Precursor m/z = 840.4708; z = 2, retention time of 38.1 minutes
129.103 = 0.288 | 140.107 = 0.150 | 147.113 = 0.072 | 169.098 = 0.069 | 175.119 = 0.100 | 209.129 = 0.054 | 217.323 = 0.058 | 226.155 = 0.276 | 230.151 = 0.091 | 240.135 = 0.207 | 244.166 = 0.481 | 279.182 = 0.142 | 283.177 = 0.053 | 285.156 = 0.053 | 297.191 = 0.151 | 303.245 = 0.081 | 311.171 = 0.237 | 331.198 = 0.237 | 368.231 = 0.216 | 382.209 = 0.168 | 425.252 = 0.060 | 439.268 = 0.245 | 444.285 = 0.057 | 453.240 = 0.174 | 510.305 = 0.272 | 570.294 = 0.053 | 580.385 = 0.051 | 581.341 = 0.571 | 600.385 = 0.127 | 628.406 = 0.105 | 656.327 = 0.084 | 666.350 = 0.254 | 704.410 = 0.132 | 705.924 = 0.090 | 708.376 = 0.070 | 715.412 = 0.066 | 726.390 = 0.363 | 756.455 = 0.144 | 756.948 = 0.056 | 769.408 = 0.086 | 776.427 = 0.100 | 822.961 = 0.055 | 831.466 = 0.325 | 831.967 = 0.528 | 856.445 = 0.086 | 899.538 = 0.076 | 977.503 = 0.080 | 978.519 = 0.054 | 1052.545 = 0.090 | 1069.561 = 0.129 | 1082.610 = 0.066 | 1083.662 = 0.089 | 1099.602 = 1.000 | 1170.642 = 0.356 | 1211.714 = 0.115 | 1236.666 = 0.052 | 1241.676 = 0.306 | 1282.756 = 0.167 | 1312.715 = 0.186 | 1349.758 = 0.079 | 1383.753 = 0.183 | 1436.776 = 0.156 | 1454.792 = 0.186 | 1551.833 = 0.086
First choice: KPAAAAAPGTAEK[Lactyl]LSPK (confidence 0.70)
Explained peaks: y1-H2O = 129.103 | y1 = 147.113 | internal PA = 169.098 | b2-NH3 = 209.129 | b2 = 226.155 | internal PAA = 240.135 | y2 = 244.166 | b3-H2O = 279.182 | internal AAAA = 285.156 | b3 = 297.191 | internal PAAA = 311.171 | y3 = 331.198 | b4 = 368.231 | internal PAAAA = 382.209 | b5 = 439.268 | y4 = 444.285 | b6 = 510.305 | b7 = 581.341 | internal PGTAEK[Lactyl] = 656.327 | y16(2+) = 776.427 | precursor-H2O(2+) = 831.466 | precursor-NH3(2+) = 831.967 | y10 = 1099.602 | y11 = 1170.642 | b13 = 1236.666 | y12 = 1241.676 | y13 = 1312.715 | b14 = 1349.758 | y14 = 1383.753 | b15 = 1436.776 | y15 = 1454.792 | y16 = 1551.833

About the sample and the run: The origin of the sample is Homo sapiens. Sample details: strain: U2OS; material: cells (histone gel bands from total extract). The proteins underwent trypsin digestion. Tandem mass spectra were obtained on Q Exactive HF by means of HCD fragmentation.